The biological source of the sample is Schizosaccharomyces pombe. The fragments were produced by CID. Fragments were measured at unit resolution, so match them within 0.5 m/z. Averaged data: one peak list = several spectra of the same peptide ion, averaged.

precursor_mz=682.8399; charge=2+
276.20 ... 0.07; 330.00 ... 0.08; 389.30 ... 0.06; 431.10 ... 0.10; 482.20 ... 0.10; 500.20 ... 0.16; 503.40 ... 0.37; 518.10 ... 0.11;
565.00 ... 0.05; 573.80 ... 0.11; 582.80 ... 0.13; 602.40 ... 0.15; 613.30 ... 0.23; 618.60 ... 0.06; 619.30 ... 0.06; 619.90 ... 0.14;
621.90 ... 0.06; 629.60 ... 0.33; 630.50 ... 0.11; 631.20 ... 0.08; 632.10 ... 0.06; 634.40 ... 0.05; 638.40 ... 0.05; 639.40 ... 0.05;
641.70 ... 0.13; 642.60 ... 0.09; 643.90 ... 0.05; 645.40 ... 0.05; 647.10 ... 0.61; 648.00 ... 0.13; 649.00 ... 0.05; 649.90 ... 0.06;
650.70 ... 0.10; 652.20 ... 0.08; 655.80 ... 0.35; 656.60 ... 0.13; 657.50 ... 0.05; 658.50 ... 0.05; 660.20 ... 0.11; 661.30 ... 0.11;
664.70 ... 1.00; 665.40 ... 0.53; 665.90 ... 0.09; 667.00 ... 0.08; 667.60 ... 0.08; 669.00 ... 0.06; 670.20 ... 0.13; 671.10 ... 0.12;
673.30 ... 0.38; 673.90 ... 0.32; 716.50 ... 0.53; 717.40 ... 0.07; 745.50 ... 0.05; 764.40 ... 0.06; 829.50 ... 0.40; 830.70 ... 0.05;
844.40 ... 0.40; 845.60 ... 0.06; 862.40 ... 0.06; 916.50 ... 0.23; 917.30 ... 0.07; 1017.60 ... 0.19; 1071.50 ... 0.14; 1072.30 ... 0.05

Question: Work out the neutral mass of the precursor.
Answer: 1363.665 Da, the result of (m/z minus 1.00728) times 2.

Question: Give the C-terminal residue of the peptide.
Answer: K (lysine).

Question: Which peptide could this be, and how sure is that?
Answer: {"EAM[Oxidation]TSLNVNLEK": "firm, 99%"}

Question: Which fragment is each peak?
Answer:
ion	m/z
y2	276.20
y3	389.30
y4	503.40
y5	602.40
y6	716.50
y7	829.50
y8	916.50
y9	1017.60
y10 2+	582.80
y11 2+	618.60
b8	862.40
y10-H2O 2+	573.80
b4-H2O	431.10
b7-H2O	745.50
b8-H2O	844.40
b10-H2O	1071.50
precursor-H2O 2+	673.90
y6 M+1	717.40
b8-H2O M+1	845.60
b10-H2O M+1	1072.30